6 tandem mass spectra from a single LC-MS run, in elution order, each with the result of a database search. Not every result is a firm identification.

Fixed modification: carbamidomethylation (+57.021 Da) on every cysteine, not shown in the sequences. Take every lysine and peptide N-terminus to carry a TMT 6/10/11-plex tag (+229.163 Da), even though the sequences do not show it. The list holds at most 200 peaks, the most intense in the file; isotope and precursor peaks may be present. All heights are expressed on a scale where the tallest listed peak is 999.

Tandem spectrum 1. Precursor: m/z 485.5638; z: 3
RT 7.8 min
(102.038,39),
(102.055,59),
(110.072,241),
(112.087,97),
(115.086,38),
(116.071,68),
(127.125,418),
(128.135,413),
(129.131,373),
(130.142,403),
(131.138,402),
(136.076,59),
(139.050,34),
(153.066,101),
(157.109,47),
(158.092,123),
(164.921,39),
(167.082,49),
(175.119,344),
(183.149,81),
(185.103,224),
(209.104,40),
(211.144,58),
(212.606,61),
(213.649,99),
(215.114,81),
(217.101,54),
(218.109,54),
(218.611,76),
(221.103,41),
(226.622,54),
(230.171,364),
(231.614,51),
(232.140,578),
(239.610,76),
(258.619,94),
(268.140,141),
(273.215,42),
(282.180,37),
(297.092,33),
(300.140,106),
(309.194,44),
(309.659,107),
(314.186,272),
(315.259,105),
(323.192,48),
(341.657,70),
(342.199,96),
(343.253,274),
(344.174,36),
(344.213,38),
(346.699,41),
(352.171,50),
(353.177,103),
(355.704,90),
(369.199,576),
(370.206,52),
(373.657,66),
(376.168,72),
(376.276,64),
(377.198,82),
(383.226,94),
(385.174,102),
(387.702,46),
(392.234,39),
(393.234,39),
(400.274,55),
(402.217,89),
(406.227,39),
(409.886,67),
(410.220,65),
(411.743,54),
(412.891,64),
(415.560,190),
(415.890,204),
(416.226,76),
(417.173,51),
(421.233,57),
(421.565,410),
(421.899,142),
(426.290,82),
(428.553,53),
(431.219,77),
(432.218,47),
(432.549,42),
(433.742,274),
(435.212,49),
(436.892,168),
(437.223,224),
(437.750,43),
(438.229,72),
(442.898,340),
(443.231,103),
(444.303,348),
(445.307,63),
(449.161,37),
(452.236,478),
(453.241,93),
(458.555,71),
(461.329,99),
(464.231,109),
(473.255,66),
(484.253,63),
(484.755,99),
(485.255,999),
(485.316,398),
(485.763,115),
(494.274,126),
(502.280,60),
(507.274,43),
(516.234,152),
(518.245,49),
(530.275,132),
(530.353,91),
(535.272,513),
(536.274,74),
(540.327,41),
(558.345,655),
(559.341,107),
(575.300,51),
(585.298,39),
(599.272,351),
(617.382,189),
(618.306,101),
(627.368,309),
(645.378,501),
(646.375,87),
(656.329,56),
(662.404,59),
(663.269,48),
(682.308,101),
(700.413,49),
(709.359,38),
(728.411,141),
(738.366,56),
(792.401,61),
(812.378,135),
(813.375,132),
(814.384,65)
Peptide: not identified
Neutral mass: 1453.670 Da

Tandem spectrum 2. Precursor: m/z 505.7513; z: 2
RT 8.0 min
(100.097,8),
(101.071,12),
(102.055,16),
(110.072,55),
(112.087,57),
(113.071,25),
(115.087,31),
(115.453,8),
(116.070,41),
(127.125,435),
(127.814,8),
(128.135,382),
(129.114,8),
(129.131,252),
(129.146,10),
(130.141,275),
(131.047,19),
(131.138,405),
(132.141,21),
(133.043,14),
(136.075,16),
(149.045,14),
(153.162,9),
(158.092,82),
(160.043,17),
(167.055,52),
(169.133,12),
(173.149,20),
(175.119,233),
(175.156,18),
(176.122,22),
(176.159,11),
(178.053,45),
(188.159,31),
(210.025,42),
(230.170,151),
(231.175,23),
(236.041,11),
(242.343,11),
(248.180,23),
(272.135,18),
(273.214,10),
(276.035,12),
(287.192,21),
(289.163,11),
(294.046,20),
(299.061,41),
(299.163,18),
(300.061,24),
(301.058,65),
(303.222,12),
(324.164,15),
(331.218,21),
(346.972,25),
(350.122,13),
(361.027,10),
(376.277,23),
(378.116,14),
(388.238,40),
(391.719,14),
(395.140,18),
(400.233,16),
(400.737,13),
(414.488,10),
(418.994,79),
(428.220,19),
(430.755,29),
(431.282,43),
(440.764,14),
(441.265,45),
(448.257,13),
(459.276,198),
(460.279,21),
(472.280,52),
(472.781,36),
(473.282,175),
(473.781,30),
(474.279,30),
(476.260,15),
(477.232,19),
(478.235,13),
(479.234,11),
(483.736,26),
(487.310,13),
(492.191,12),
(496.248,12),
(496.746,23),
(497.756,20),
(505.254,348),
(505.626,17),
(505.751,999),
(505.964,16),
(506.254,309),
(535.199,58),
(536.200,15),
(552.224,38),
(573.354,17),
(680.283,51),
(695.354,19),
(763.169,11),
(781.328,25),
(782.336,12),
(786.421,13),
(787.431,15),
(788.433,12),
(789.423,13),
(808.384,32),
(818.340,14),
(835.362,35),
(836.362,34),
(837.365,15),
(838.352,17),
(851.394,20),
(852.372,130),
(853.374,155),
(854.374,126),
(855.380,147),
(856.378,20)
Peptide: unidentified
Neutral mass: 1009.488 Da

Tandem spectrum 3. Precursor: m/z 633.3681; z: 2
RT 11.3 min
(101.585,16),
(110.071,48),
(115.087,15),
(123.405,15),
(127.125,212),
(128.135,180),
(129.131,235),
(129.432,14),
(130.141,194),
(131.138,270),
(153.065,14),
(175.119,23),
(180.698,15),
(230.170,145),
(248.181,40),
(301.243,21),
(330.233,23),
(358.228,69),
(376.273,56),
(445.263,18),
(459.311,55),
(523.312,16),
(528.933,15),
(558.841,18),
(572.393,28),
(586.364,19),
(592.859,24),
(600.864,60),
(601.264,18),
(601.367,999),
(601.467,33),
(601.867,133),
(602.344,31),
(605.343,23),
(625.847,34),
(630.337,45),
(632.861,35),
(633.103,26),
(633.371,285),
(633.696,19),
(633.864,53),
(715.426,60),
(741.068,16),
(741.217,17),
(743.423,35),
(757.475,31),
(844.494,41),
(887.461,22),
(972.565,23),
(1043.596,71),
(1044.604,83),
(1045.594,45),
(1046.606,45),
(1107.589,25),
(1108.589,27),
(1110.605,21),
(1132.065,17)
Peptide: QSGQIM[+15.9949]K
Probability: 0.75
Neutral mass: 1264.722 Da
Assigned peaks: 127.125 tag reporter | 128.135 tag reporter | 129.131 tag reporter | 130.141 tag reporter | 131.138 tag reporter | 230.170 intact tag | 330.233 a(1) | 358.228 b(1) | 376.273 y(1) | 445.263 b(2) | 459.311 y(2)-CH4SO | 523.312 y(2) | 572.393 y(3)-CH4SO | 601.367 precursor-CH4SO(2+) | 601.867 precursor-CH4SO(2+)+i | 602.344 a(4) | 630.337 b(4) | 633.371 precursor(2+) | 715.426 a(5) | 743.423 b(5) | 757.475 y(5)-CH4SO

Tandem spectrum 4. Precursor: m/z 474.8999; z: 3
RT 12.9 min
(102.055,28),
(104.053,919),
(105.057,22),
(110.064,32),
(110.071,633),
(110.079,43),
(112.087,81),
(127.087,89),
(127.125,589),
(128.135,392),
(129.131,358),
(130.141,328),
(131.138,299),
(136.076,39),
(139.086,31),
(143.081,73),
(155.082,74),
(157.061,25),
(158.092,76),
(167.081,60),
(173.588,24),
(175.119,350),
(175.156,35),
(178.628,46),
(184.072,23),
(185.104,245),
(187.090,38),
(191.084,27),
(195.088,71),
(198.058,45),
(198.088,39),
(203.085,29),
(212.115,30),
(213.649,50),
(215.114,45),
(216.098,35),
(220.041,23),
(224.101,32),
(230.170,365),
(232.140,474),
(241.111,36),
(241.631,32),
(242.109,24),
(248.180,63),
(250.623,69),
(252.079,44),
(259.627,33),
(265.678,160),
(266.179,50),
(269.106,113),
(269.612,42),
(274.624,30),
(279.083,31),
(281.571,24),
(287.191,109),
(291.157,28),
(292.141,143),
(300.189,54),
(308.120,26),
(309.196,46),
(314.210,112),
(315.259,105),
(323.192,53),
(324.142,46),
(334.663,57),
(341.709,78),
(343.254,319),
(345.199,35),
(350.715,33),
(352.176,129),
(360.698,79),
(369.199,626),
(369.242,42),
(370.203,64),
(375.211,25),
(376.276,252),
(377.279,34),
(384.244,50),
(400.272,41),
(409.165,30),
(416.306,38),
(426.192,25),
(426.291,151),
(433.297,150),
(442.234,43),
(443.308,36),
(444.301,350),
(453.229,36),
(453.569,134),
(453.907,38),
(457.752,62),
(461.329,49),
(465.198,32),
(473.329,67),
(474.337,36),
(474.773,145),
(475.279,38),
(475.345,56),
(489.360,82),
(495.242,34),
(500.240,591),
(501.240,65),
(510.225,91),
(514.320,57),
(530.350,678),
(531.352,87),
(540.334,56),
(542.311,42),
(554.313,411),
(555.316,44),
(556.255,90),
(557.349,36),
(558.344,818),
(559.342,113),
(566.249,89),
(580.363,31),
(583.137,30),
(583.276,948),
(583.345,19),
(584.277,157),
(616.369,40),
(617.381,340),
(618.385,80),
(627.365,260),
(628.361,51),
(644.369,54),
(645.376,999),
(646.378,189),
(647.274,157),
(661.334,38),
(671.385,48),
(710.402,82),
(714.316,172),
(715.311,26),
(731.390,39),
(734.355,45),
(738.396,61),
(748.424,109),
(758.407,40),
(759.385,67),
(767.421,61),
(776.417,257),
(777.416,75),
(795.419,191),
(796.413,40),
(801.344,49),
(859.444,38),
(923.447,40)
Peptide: unassigned
Neutral mass: 1421.678 Da

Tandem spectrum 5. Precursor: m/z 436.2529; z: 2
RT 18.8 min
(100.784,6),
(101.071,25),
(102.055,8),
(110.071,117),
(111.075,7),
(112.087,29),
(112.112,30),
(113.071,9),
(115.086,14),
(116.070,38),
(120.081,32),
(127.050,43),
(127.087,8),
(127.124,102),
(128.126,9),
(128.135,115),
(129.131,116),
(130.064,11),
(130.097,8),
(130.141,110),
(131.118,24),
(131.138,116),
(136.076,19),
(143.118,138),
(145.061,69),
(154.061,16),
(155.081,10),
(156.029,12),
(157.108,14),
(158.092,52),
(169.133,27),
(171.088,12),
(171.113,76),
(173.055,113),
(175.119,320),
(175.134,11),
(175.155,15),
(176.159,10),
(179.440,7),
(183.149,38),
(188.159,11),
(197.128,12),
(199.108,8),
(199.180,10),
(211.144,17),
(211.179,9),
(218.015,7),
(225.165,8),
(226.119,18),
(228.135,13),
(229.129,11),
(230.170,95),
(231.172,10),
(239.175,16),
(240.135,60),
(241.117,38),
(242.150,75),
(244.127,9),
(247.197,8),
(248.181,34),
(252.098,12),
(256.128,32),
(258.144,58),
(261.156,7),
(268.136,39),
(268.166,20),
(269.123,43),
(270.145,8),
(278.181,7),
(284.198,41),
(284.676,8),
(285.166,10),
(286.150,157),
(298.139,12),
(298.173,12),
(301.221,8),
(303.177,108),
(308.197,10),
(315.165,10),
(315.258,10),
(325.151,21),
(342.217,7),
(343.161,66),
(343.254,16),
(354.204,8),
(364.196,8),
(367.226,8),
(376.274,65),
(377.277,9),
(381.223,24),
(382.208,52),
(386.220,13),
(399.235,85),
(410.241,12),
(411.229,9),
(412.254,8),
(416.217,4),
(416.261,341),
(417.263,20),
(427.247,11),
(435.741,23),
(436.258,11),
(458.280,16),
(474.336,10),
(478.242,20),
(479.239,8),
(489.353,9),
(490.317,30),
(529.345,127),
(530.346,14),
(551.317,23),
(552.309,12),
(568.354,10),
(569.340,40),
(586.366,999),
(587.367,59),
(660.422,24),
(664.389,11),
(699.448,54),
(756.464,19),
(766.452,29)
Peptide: unassigned
Neutral mass: 870.491 Da

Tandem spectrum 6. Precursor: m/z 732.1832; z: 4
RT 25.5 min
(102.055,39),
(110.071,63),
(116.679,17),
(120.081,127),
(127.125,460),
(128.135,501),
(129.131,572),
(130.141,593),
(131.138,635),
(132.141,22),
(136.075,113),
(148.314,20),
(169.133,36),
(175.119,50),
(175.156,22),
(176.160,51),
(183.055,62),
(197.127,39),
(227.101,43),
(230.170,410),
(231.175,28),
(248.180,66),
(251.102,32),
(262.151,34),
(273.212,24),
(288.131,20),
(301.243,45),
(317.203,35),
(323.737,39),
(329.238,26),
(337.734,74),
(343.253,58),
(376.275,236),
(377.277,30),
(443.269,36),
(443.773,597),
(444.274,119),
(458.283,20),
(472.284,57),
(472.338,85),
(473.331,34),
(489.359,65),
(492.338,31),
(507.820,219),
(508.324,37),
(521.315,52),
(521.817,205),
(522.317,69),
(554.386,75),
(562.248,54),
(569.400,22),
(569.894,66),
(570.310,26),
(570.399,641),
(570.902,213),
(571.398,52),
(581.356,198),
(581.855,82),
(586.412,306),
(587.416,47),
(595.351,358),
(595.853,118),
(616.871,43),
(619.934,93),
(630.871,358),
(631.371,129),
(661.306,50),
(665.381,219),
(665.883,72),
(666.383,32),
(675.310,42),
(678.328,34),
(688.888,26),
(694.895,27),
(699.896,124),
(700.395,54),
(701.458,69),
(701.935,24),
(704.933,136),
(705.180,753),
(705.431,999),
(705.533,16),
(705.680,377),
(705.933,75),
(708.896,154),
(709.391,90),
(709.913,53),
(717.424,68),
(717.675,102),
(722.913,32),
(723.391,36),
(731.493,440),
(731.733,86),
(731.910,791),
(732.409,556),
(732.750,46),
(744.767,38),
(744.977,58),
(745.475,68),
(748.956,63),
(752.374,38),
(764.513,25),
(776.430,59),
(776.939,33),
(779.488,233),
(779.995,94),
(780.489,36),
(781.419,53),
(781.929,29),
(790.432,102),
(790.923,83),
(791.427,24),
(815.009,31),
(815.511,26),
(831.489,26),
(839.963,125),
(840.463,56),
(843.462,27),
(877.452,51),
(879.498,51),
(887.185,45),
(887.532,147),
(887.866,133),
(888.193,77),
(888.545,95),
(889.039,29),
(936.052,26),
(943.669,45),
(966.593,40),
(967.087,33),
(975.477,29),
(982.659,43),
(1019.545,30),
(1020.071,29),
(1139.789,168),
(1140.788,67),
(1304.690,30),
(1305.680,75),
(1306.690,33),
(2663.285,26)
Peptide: none found
Neutral mass: 2924.704 Da

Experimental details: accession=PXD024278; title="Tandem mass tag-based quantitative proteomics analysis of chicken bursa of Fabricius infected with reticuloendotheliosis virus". The material is from Gallus gallus. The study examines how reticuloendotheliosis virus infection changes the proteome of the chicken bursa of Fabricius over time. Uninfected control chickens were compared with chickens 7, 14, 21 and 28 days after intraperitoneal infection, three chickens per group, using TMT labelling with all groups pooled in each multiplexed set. The sample: strain: specific-pathogen-free chicken; material: bursa of Fabricius; fraction: 5. The protease here was trypsin. Which instrument and fragmentation? Q Exactive Plus and HCD.